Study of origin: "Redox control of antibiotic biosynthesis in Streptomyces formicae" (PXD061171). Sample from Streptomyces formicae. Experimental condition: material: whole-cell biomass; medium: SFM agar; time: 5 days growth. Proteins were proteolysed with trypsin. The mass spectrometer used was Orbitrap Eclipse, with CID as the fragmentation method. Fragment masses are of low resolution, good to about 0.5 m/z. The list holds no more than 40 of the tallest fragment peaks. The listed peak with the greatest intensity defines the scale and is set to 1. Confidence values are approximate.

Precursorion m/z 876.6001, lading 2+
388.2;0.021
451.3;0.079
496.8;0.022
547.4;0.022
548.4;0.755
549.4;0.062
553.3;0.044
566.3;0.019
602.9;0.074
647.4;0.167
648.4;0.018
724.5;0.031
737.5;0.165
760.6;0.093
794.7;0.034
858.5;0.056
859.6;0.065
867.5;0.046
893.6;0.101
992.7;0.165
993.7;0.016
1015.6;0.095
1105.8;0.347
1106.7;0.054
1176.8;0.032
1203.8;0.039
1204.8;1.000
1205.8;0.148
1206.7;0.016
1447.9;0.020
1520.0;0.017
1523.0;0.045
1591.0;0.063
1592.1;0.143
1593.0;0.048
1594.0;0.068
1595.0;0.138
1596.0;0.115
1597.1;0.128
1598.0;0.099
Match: [TMTpro]-K[TMTpro]GVVIVPK[TMTpro] (99%)
Mods: a TMTpro tag on the N-terminus, a TMTpro tag on K1 and a TMTpro tag on K8
Elemental formula: C64[13C]21H149N13[15N]6O18
Bond coverage: 7 of 7
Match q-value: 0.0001
From protein: Probable transcriptional regulatory protein KY5_1305c (KY5_1305c, A0A291Q478)
Taxon: Streptomyces formicae
Observed mass: 1751.186 Da
Order not fixed by the main ion series: none
Ion assignments:
* 451.3 = y1
* 496.8 = b4++
* 548.4 = y2
* 549.4 = y2 isotope
* 553.3 = b5++
* 602.9 = b6++
* 647.4 = y3
* 648.4 = y3 isotope
* 737.5 = b1
* 760.6 = y4
* 794.7 = b2
* 859.6 = y5
* 867.5 = precursor-H2O++
* 893.6 = b3
* 992.7 = b4
* 993.7 = b4 isotope
* 1015.6 = y7
* 1105.8 = b5
* 1106.7 = b5 isotope
* 1176.8 = a6
* 1204.8 = b6
* 1205.8 = b6 isotope